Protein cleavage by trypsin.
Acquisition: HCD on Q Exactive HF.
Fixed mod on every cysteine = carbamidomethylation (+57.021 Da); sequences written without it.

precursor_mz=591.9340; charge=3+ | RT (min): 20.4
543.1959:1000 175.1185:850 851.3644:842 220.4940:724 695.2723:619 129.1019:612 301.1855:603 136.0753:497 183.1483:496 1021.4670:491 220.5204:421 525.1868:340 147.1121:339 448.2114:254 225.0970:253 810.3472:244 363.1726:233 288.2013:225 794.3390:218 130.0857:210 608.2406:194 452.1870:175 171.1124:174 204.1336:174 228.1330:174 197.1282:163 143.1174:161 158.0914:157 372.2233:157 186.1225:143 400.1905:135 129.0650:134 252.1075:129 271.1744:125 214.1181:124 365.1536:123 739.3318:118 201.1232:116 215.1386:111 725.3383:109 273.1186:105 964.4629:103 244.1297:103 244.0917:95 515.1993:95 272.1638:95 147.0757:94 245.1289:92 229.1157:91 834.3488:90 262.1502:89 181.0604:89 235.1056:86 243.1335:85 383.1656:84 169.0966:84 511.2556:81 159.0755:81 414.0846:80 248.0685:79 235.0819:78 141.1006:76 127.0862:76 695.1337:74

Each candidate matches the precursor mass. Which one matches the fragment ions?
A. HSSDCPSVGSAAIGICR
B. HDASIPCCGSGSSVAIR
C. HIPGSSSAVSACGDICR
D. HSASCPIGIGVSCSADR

Best fit: D
Count the b and y ions that match: 2 for A, 2 for B, 2 for C and 11 for D.

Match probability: 90%
Peak assignments: 543.1959 -> b5, 175.1185 -> y1, 851.3644 -> y8, 695.2723 -> y6, 1021.4670 -> y10, 525.1868 -> b5-H2O, 448.2114 -> y4, 225.0970 -> b2, 810.3472 -> b8, 794.3390 -> y7, 608.2406 -> y5, 171.1124 -> int(IG), 228.1330 -> int(GIG), 143.1174 -> int(IG-CO), 158.0914 -> y1-NH3, 365.1536 -> b4-H2O, 273.1186 -> y2-NH3, 244.1297 -> int(GVS), 515.1993 -> a5, 834.3488 -> y8-NH3, 383.1656 -> b4, 159.0755 -> int(SA), 248.0685 -> int(SC)